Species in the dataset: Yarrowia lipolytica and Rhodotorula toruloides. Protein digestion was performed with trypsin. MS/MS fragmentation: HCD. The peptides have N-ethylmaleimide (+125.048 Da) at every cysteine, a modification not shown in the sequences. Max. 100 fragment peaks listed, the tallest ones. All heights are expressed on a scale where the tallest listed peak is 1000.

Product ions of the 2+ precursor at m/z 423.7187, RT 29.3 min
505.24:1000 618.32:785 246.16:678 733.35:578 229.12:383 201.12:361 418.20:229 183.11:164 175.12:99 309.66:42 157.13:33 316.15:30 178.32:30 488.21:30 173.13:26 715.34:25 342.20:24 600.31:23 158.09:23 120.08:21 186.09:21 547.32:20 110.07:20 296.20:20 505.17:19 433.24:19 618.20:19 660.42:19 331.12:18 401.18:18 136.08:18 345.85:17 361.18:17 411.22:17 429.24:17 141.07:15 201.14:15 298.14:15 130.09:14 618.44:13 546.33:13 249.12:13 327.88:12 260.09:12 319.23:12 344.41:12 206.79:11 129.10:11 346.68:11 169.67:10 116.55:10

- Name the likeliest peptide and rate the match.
  LDISGDAR, 99%

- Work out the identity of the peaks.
  158.09 y1-NH3 | 175.12 y1 | 201.12 a2 | 229.12 b2 | 246.16 y2 | 260.09 int SGD | 298.14 int DIS-H2O | 309.66 y6++ | 316.15 int DIS | 331.12 int SGDA | 342.20 b3 | 361.18 y3 | 401.18 y4-NH3 | 411.22 b4-H2O | 418.20 y4 | 429.24 b4 | 488.21 y5-NH3 | 505.24 y5 | 600.31 y6-H2O | 618.32 y6 | 715.34 y7-H2O | 733.35 y7